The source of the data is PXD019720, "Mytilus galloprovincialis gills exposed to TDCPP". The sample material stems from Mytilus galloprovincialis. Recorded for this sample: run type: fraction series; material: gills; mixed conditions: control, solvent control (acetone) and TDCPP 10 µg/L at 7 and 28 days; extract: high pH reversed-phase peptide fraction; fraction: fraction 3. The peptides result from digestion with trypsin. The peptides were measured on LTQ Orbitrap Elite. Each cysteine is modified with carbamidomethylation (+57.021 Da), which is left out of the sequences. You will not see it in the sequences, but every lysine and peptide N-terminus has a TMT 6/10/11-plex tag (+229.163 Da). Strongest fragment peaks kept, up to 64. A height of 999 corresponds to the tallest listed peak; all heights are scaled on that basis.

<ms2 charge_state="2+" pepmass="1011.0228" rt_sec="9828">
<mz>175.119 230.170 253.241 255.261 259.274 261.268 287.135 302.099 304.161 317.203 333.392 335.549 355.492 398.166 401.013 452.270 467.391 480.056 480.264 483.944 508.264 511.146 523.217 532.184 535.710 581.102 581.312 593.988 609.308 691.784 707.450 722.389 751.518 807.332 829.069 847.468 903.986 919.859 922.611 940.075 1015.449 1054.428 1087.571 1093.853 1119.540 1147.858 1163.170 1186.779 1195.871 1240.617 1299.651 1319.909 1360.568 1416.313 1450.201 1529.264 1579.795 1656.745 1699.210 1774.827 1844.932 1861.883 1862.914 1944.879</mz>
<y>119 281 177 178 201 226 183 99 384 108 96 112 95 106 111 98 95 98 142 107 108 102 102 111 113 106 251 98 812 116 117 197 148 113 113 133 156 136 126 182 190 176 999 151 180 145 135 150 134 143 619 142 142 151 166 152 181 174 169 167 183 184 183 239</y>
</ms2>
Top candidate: SYELPDGQVITIGDER
Certainty: 99%
Could also be: none
Modified residues: only the fixed ones
Molecular formula: C85[13C]4H142N21[15N]O31
Calculated monoisotopic mass: 2020.0316 Da
Mass error: -0.3 ppm
Source protein: Actin (MGAL_10B057782, A0A8B6E8X9)
Location: 13-28
Organism: Mytilus galloprovincialis
Measured neutral mass: 2020.031 Da
Assignments:
  175.12 y(1)
  230.17 cleaved tag
  287.14 y(2)-NH3
  302.10 internal-GDE
  304.16 y(2)
  317.20 b(1)
  398.17 internal-PDGQ
  452.27 a(2)
  480.26 b(2)
  581.31 a(3)
  609.31 b(3)
  722.39 b(4)
  1087.57 y(10)
  1119.54 b(8)
  1299.65 y(12)